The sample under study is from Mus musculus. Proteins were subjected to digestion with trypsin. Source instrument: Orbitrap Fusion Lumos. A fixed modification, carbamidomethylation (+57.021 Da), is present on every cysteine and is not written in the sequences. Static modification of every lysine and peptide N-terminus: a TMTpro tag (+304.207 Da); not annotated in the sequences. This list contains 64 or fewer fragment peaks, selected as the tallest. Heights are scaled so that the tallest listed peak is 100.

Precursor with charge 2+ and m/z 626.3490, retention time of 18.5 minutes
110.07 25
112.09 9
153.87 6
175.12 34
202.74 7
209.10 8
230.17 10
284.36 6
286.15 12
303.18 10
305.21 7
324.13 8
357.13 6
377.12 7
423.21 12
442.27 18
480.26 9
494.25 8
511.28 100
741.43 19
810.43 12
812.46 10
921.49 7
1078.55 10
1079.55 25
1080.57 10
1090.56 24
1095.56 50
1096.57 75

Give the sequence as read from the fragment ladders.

The precursor, m/z 626.3490 with charge state 2+, has neutral mass 1250.683 Da.

y ions read from the C-terminal end; the starting point is water plus a proton (19.018):
y1 175.12: +156.10 = R
y2 303.18: +128.06 = Q
y4 511.28: +208.10 = a gap (could be A + H, in either order)
y ion 810.43: +299.15 = a gap (could be L/I + W, in either order)
From the final y ion to the full peptide (MH+): 441.26 = H with the terminal +304.21

b ions in order from the N-terminus, measured from a proton (1.007):
b1 442.27: +441.26 = H with the terminal +304.21
b ion 741.43: +299.16 = a gap (could be L/I + W, in either order)
b ion 812.46: +71.03 = A
Delta mass, final b ion to full peptide (MH+ minus water): 421.22 = an unassigned stretch

Given the precursor mass, the b ion at 812.46 and the y ion at 303.18 break bonds that are 137.06 apart: H

What the steps support is H[gap 299.16]AHQR; they leave the rest open.

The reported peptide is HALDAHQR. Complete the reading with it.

Gap 299.16 -> ALD (299.148)
Calculated mass 1250.680 Da; observed 1250.683 Da.

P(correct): 98%
Labelled peaks:
511.28 → y4
175.12 → y1
110.07 → immonium H
741.43 → b4
442.27 → b1
810.43 → y7
286.15 → y2-NH3
423.21 → y3-NH3
812.46 → b5
303.18 → y2
112.09 → immonium R-NH3
324.13 → int DAH
209.10 → int AH
494.25 → y4-NH3